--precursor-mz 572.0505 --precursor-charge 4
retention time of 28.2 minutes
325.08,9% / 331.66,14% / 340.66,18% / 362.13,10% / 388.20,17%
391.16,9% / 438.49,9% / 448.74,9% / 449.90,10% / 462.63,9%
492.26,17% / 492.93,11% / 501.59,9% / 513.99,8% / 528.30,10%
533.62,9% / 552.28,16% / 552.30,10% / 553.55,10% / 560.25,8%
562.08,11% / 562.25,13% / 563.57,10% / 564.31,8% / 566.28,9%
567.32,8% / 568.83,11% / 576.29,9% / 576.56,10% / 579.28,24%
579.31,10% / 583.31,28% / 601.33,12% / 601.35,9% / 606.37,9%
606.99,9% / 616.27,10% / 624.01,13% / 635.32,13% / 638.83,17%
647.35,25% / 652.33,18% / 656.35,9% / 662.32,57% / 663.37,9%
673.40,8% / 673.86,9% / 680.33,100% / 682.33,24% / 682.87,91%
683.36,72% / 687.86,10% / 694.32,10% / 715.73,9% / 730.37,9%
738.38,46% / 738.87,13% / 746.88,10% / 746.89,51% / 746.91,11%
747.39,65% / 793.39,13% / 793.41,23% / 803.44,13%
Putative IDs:
- KYASETLQAQSEEAKRLLGY [90%]
PTMs: none
Molecular formula: C100H161N27O34
Precursor error: +1.3 ppm
Share of listed intensity explained: 54%
Protein: Pre-mRNA-splicing factor ISY1 homolog (Isy1, Q69ZQ2)
Order not shown by the fragments: K1-E5, S11-Y20
Matched peaks: 331.66: b6-18^2, 340.66: b6^2, 388.20: b7-18^2, 562.25: b5-17, 579.28: b5, 583.31: y10^2, 638.83: y11-17^2, 647.35: y11^2, 652.33: a6, 662.32: b6-18, 673.86: y12-18^2, 680.33: b6, 682.87: y12^2, 738.38: y13-17^2, 746.89: y13^2, 747.39: y13^2 isotope, 793.41: b7, 803.44: y14^2

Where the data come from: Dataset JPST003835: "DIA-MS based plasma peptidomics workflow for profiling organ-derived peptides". Source species: Mus musculus. Sample conditions: material: cerebellum; extract: endogenous peptide extract. Prep note: protease digestion skipped. Instrument: timsTOF HT.